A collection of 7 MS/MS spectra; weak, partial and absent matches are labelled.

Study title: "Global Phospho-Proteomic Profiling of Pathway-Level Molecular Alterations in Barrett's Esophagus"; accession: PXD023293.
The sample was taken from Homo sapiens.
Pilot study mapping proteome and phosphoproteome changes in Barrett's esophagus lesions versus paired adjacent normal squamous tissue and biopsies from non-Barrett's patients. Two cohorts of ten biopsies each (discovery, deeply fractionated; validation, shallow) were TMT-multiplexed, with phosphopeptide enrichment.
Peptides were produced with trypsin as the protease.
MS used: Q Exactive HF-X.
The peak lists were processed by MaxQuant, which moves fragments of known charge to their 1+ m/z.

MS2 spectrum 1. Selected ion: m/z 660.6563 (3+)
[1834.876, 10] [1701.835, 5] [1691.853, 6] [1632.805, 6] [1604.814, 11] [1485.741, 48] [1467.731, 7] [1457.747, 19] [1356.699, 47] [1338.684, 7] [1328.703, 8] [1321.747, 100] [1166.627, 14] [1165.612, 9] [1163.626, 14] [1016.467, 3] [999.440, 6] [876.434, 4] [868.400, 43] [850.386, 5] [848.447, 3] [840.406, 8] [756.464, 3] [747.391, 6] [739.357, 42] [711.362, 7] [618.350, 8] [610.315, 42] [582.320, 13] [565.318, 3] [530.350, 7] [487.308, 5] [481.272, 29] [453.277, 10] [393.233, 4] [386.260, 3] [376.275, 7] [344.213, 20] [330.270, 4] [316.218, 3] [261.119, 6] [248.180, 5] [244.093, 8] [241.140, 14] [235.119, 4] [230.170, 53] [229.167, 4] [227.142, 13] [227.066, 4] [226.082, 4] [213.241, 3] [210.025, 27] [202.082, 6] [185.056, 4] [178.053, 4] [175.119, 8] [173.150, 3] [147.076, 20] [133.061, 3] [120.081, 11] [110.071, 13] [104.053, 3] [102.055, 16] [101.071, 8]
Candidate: [TMT6plex]-NHEEEMK[TMT6plex]EFSNQ (confidence 0.99)
Error: +0.5 ppm | Cleavages seen: 11 of 11 | Source protein: Keratin, type I cytoskeletal 13 (KRT13, P13646) | Position in protein: 242-253 | Precursor neutral mass: 1978.947 Da | Stretches of unproven order: none
Fragment ions:
ion	m/z
Q immonium	101.071
E immonium	102.055
M immonium	104.053
H immonium	110.071
F immonium	120.081
y1	147.076
internal-SN	202.082
tag ion	230.170
b2^2	241.140
y2-NH3	244.093
y2	261.119
a1	316.218
b1	344.213
a2	453.277
b2	481.272
internal-K[TMT6plex]E	487.308
a3	582.320
b3	610.315
internal-EMK[TMT6plex]	618.350
a4	711.362
b4	739.357
internal-EEMK[TMT6plex]	747.391
a5	840.406
b5-H2O	850.386
b5	868.400
b6	999.440
a7	1328.703
b7-H2O	1338.684
b7	1356.699
a8	1457.747
b8-H2O	1467.731
b8	1485.741
a9	1604.814
b9	1632.805
b10-H2O	1701.835

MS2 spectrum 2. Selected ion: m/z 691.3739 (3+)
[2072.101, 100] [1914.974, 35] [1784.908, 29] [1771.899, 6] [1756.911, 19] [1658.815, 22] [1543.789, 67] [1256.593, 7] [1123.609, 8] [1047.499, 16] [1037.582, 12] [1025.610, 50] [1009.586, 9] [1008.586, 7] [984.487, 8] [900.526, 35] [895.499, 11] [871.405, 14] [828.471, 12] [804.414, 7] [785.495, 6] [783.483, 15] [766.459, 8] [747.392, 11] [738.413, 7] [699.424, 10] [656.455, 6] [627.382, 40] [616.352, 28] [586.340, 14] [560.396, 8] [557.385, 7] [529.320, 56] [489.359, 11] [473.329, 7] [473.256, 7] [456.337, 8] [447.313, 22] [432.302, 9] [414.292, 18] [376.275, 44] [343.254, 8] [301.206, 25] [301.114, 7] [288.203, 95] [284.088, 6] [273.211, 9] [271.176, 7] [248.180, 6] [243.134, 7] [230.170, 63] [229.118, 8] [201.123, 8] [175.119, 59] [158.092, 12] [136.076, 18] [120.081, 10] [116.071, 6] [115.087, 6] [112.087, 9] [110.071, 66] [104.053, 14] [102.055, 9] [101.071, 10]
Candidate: [TMT6plex]-ALN[Deamidated]SMGQDLERPLELR (confidence 0.99)
Error: +3.1 ppm | Cleavages seen: 11 of 15 | Source protein: Desmoglein-1 (DSG1, Q02413) | Position in protein: 129-144 | Precursor neutral mass: 2071.100 Da | Stretches of unproven order: Q7-D8, L9-E10, P12-E14
Fragment ions:
ion	m/z
Q immonium	101.071
E immonium	102.055
M immonium	104.053
R-NH3 immonium	112.087
y1-NH3	158.092
y1	175.119
internal-LN[Deamidated]-CO	201.123
internal-LN[Deamidated]	229.118
tag ion	230.170
internal-LE	243.134
y2-NH3	271.176
a1	273.211
y2	288.203
internal-GQD	301.114
b1	301.206
b2	414.292
b3	529.320
b4	616.352
y5	627.382
b5	747.392
y6-NH3	766.459
y6	783.483
b6	804.414
y7-NH3	895.499
y8-NH3	1008.586
y8	1025.610
b8	1047.499
y9-NH3	1123.609
y13	1543.789
y14	1658.815
a14	1756.911
y15	1771.899
b14	1784.908
precursor	2072.101

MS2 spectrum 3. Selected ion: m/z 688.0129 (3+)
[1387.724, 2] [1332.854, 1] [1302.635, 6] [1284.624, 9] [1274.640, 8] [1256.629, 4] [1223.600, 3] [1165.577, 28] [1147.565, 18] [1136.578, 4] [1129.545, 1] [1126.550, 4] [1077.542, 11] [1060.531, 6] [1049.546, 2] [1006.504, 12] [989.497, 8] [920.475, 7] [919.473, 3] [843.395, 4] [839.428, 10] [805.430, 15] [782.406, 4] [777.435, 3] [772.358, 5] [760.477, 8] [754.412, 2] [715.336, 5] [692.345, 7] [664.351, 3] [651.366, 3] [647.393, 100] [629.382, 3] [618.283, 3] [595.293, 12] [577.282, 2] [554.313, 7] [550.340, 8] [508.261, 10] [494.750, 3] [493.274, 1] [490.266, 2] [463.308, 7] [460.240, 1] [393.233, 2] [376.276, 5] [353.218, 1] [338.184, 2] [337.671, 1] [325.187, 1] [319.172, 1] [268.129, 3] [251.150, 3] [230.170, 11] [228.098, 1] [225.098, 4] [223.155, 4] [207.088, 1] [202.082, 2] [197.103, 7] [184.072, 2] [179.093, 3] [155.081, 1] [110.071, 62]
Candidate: [TMT6plex]-GPP[Oxidation]GPMGPP[Oxidation]GLAGPP[Oxidation]GESGR (confidence 0.35)
Precursor neutral mass: 2061.017 Da
Fragment ions:
ion	m/z
tag ion	230.170
y3	319.172
b4	554.313
y6	618.283
b5	651.366
y7	715.336
a6	754.412
y8	772.358
b6	782.406
b7	839.428
y9	843.395
y12	1126.550
y13	1223.600

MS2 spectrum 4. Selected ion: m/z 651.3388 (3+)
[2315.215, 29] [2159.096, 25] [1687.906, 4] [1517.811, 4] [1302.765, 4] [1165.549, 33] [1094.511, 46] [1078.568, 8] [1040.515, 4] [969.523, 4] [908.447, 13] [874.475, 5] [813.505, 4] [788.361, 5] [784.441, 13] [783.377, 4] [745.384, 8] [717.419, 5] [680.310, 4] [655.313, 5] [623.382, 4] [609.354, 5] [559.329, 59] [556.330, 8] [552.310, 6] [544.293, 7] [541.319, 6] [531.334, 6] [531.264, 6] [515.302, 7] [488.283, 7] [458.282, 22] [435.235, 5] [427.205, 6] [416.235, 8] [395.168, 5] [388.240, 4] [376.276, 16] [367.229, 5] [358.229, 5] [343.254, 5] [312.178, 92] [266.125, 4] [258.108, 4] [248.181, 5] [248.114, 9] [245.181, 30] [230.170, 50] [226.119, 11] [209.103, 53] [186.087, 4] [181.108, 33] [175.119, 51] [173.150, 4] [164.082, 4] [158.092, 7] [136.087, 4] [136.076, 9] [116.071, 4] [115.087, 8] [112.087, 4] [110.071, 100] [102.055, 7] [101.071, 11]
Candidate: [TMT6plex]-IDTPQQGSIQDIN[Deamidated]HR (confidence 0.99)
Error: -0.8 ppm | Cleavages seen: 11 of 14 | Source protein: Interleukin-36 alpha (IL36A, Q9UHA7) | Position in protein: 7-21 | Precursor neutral mass: 1950.995 Da | Stretches of unproven order: P4-Q5, S8-I9, D11-I12
Fragment ions:
ion	m/z
Q immonium	101.071
H immonium	110.071
R-NH3 immonium	112.087
y1-NH3	158.092
y1	175.119
internal-QG	186.087
internal-PQ	226.119
tag ion	230.170
y2	312.178
b1	343.254
y3	427.205
b2	458.282
a3	531.334
b3-H2O	541.319
b3	559.329
y5	655.313
y6	783.377
b5	784.441
b7	969.523
y9	1040.515

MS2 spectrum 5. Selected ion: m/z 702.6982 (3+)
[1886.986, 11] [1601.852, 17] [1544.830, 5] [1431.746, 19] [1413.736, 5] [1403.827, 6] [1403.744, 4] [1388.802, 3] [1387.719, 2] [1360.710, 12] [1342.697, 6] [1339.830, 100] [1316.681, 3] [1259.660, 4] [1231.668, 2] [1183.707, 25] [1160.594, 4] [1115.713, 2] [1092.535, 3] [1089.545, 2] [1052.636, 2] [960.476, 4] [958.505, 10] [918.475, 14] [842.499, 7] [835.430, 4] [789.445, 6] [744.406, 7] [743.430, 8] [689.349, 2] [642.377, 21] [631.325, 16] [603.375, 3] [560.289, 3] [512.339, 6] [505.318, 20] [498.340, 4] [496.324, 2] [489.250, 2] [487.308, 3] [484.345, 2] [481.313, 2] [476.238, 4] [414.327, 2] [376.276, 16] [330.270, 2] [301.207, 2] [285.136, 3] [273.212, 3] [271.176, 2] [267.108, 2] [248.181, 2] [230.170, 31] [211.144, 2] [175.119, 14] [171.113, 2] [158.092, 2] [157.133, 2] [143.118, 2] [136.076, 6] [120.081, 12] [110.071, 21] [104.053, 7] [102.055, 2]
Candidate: [TMT6plex]-SGDAAIVDMVPGK[TMT6plex]PMC[Carbamidomethyl] (confidence 0.90)
Error: +0.1 ppm | Cleavages seen: 8 of 15 | Precursor neutral mass: 2105.073 Da | Stretches of unproven order: S1-D3, V7-D8, P11-G12, K13-C16
Fragment ions:
ion	m/z
M immonium	104.053
tag ion	230.170
b3	489.250
b4	560.289
b5	631.325
b6	744.406
y6	918.475
b8	958.505
b9	1089.545
b12	1342.697

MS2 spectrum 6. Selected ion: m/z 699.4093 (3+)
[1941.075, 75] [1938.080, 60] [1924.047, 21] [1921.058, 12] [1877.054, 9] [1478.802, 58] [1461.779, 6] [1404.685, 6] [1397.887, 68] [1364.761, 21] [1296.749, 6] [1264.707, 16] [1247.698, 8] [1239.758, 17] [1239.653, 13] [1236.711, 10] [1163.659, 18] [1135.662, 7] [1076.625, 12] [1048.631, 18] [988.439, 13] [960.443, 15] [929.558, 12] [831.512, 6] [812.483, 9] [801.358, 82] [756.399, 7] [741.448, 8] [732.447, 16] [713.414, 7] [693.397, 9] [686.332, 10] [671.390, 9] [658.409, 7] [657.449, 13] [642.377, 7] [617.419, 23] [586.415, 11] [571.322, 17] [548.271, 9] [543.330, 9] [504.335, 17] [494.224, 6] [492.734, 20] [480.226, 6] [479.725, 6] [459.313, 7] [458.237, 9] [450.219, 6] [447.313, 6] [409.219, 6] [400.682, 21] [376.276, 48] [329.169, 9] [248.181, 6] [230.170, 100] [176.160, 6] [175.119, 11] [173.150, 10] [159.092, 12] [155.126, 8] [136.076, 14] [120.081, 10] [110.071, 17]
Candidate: [TMT6plex]-NNK[TMT6plex]NFSTVDIQK[TMT6plex] at M+1 (confidence 0.99)
Cleavages seen: 8 of 11 | Source protein: DNA mismatch repair protein Msh2 (MSH2, P43246) | Position in protein: 535-546 | Precursor neutral mass: 2095.206 Da (M+1 peak) | Stretches of unproven order: N1-N4
Fragment ions:
ion	m/z
F immonium	120.081
tag ion	230.170
y1	376.276
y2	504.335
y3	617.419
precursor-NH3^3	693.397
y4	732.447
y5	831.512
b4	929.558
a5	1048.631
b5	1076.625
a6	1135.662
b6	1163.659
a7	1236.711
b7	1264.707
b9-NH3	1461.779
b9	1478.802

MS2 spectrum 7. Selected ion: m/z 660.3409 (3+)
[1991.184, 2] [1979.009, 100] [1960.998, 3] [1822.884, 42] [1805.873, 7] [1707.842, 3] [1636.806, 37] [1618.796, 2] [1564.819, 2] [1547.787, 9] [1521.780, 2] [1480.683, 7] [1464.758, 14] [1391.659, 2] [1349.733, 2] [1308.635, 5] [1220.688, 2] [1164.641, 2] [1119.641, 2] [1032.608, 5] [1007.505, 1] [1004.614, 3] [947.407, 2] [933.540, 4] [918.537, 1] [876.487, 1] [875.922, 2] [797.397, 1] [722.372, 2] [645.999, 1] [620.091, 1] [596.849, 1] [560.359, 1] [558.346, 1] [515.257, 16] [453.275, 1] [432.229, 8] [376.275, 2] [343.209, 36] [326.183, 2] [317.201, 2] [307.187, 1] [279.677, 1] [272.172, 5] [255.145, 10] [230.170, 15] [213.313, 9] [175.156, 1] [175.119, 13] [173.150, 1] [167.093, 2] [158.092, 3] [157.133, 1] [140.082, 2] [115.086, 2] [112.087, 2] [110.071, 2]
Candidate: [TMT6plex]-SDSGK[TMT6plex]VSTEN[Deamidated]GDAPR (confidence 0.99)
Error: -0.0 ppm | Cleavages seen: 12 of 14 | Source protein: Brefeldin A-inhibited guanine nucleotide-exchange protein 2 (ARFGEF2, Q9Y6D5) | Position in protein: 258-272 | Precursor neutral mass: 1978.001 Da | Stretches of unproven order: S3-K5
Fragment ions:
ion	m/z
R-NH3 immonium	112.087
y1-NH3	158.092
y1	175.119
tag ion	230.170
y2-NH3	255.145
y2	272.172
b1	317.201
y3-NH3	326.183
y3	343.209
b2	432.229
y5	515.257
y12-NH3^2	722.372
b5	933.540
y9	947.407
a6	1004.614
b6	1032.608
b7	1119.641
b8	1220.688
b9	1349.733
b10	1464.758
b11	1521.780
y13	1547.787
b12-H2O	1618.796
b12	1636.806
b13	1707.842
precursor	1979.009